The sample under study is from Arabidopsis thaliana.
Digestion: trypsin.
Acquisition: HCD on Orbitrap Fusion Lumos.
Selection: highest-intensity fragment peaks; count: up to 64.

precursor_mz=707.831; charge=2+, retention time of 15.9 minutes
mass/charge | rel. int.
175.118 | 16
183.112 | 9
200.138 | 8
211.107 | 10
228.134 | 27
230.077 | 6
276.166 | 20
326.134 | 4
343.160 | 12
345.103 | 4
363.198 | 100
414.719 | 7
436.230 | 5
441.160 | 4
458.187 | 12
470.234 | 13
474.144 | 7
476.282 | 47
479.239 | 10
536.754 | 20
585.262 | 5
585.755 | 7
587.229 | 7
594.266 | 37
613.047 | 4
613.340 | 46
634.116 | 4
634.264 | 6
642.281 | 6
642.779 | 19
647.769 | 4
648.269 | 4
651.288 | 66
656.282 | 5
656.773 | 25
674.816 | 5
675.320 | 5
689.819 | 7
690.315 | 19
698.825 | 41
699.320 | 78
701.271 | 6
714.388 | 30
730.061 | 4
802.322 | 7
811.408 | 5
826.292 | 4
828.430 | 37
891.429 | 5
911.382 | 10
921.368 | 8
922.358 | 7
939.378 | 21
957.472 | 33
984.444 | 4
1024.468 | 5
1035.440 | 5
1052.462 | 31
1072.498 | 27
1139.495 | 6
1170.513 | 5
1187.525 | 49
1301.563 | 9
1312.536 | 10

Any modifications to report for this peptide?
Nope.

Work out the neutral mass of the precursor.
1413.647 Da, i.e. (m/z − 1.00728) × 2.

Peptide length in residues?
Its length is 12 residues.

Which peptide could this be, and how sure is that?
LNDDENTHISTR
Confidence: high, 99%

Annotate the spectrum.
mz,ion
175.118,y1
200.138,a2
211.107,b2-NH3
228.134,b2
230.077,int. ND
276.166,y2
326.134,b3-NH3
343.160,b3
345.103,int. NDD
363.198,y3
414.719,y7++
441.160,b4-NH3
458.187,b4
470.234,y8-H2O++
474.144,int. NDDE
476.282,y4
479.239,y8++
536.754,y9++
585.262,y10-H2O++
585.755,y10-NH3++
587.229,b5
594.266,y10++
613.340,y5
642.281,y11-H2O++
642.779,y11-NH3++
651.288,y11++
698.825,prec-H2O++
699.320,prec-NH3++
701.271,b6
714.388,y6
802.322,b7
811.408,y7-NH3
828.430,y7
911.382,a8
921.368,b8-H2O
922.358,b8-NH3
939.378,b8
957.472,y8
1024.468,a9
1035.440,b9-NH3
1052.462,b9
1072.498,y9
1139.495,b10
1187.525,y10
1301.563,y11

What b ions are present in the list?
b2, b3, b4, b5, b6, b7, b8, b9 and b10.